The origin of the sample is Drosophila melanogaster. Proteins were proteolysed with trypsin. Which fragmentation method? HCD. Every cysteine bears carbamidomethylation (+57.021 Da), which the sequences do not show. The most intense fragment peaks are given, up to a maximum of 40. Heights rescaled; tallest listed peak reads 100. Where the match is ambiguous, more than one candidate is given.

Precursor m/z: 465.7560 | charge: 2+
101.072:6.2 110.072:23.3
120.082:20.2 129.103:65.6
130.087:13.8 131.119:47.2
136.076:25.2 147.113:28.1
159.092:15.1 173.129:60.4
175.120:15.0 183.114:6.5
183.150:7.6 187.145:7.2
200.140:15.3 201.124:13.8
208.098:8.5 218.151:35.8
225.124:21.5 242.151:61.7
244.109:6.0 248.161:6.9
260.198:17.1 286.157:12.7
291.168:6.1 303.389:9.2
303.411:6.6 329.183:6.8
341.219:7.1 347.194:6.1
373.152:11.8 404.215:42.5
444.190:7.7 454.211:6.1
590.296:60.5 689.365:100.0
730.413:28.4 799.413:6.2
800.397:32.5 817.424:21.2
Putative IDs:
1. IQVWGEAK, 0.99
Chemical formula: C43H67N11O12; Calculated monoisotopic mass: 929.4971 Da; Intensity explained: 66%; Cleavages seen: 7 of 7; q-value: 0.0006; Species: Drosophila melanogaster; Neutral mass: 929.497 Da; Residues the ladder does not order: none
Peaks accounted for:
147.11: y1+
218.15: y2+
347.19: y3+
404.22: y4+
590.30: y5+
689.37: y6+
817.42: y7+
242.15: b2+
341.22: b3+
129.10: y1-H2O+
130.09: y1-NH3+
200.14: y2-H2O+
201.12: y2-NH3+
329.18: y3-H2O+
799.41: y7-H2O+
800.40: y7-NH3+
225.12: b2-NH3+
244.11: internal-WG
286.16: internal-VW
373.15: internal-WGE
444.19: internal-WGEA
101.07: immonium Q
159.09: immonium W